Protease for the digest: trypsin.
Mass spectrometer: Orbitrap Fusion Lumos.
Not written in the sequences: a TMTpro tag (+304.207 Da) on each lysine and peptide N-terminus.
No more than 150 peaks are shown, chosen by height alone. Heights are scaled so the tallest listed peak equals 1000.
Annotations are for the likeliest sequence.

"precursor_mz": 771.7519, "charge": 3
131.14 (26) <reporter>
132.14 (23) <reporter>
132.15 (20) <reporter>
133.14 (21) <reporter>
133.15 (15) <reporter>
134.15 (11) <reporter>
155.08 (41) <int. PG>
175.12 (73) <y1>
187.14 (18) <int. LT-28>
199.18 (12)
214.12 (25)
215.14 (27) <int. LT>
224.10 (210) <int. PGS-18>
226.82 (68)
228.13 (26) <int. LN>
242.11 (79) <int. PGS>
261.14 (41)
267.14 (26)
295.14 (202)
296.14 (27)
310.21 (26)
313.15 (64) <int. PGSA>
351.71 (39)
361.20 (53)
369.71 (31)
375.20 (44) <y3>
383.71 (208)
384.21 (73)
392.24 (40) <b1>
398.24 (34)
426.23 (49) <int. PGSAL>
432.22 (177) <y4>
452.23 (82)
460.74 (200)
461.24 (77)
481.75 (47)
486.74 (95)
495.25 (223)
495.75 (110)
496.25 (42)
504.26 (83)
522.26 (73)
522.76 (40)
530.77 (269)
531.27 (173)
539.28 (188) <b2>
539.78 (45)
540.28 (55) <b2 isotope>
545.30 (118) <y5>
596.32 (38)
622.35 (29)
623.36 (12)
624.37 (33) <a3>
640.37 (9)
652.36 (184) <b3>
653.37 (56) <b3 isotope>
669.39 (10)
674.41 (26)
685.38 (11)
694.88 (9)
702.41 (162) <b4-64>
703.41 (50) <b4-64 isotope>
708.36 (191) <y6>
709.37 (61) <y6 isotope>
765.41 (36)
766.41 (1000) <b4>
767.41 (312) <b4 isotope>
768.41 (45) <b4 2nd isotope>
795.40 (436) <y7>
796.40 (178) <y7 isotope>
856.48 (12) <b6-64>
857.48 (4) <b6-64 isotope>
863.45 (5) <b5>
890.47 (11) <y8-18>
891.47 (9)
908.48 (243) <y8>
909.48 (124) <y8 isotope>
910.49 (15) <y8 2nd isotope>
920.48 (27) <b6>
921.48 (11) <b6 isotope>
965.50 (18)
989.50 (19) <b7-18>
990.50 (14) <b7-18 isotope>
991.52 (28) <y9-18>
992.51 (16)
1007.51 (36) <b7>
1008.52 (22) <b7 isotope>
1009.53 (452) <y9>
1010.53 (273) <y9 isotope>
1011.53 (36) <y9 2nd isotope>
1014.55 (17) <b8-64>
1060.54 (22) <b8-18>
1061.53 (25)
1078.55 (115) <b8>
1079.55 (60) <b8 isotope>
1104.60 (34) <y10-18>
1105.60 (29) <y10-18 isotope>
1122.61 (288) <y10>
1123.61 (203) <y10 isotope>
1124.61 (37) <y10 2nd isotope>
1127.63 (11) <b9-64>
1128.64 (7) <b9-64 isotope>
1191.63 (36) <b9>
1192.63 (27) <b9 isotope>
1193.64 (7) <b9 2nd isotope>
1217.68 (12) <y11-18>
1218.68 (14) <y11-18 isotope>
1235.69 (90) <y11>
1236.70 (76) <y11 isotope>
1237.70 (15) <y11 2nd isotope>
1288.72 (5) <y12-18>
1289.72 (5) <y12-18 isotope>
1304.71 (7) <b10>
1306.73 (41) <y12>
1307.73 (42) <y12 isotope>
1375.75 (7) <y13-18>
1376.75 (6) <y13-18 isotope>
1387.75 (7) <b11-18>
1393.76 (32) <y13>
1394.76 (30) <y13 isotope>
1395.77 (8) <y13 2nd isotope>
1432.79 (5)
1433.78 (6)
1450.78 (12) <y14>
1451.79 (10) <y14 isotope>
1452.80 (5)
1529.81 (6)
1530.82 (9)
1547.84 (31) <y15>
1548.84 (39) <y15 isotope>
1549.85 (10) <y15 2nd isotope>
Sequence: SM[Oxidation]LNPGSALLTLSYLGAER, confident
Mods: oxidation on M2
Calculated mass: 2312.2371 Da
Bonds covered: 17 of 18
Residues whose order the peaks leave open: A17-E18